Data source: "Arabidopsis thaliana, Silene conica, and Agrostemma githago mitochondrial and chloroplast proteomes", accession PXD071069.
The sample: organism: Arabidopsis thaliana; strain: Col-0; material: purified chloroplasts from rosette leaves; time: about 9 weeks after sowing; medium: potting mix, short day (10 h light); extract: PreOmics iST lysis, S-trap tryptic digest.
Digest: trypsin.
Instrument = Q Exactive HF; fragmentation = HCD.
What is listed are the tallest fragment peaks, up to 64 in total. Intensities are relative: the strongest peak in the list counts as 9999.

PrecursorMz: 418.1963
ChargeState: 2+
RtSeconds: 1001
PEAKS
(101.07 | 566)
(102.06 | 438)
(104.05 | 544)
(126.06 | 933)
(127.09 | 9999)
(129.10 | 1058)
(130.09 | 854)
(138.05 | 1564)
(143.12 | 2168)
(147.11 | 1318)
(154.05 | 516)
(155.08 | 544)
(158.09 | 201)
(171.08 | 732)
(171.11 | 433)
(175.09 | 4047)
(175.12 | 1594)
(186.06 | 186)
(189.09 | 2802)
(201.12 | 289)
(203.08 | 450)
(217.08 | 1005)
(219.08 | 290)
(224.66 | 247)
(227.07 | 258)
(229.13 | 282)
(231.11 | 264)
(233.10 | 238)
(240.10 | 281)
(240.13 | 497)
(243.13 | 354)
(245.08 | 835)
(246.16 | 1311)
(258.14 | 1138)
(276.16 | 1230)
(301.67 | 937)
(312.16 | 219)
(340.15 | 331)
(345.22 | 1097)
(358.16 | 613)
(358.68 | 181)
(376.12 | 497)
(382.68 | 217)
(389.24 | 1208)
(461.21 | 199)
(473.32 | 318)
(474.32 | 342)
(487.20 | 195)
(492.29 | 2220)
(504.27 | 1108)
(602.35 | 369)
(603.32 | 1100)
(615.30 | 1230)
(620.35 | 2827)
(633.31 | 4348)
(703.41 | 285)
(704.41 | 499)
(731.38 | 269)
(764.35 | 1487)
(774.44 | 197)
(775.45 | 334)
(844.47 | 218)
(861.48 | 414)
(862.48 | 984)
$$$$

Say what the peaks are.
imm(E) at 102.06 | imm(M) at 104.05 | y1-H2O at 129.10 | y1-NH3 at 130.09 | y1 at 147.11 | a2 at 175.09 | b2 at 203.08 | y2-H2O at 258.14 | y2 at 276.16 | EDL-H2O internal at 340.15 | EDL internal at 358.16 | MED internal at 376.12 | y6^2 at 382.68 | y3 at 389.24 | EDLE internal at 487.20 | y4 at 504.27 | y5-H2O at 615.30 | y5 at 633.31 | y6 at 764.35

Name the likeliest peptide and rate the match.
* AMEDLEK, 99%

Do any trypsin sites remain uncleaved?
It has none.